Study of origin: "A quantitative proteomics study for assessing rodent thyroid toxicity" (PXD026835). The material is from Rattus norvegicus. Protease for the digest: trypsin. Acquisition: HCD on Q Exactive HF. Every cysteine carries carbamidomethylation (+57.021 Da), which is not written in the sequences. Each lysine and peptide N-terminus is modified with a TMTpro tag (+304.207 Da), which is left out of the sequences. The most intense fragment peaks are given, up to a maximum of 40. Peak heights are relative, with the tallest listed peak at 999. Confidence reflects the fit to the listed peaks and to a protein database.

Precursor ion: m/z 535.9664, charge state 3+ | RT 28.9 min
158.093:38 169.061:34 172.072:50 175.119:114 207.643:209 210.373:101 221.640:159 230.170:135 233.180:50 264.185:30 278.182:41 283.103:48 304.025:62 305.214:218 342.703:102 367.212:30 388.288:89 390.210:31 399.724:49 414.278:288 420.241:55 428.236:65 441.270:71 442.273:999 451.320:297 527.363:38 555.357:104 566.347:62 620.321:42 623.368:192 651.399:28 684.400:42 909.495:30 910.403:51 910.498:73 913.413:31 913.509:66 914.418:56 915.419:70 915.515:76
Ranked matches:
- HIENGQGDK - confident
Calculated monoisotopic mass: 1604.8768 Da; Precursor mass error: +0.4 ppm; Cleavages seen: 8 of 8; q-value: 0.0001; Precursor neutral mass: 1604.877 Da
Fragment matches:
int(NG) 172.07
b_1++ 221.64
b_2++ 278.18
tag ion 305.21
b_3++ 342.70
y_4-H2O++ 367.21
b_4++ 399.72
a_1+ 414.28
b_5++ 428.24
b_1+ 442.27
y_1+ 451.32
a_2+ 527.36
b_2+ 555.36
y_2+ 566.35
y_3+ 623.37
b_3+ 684.40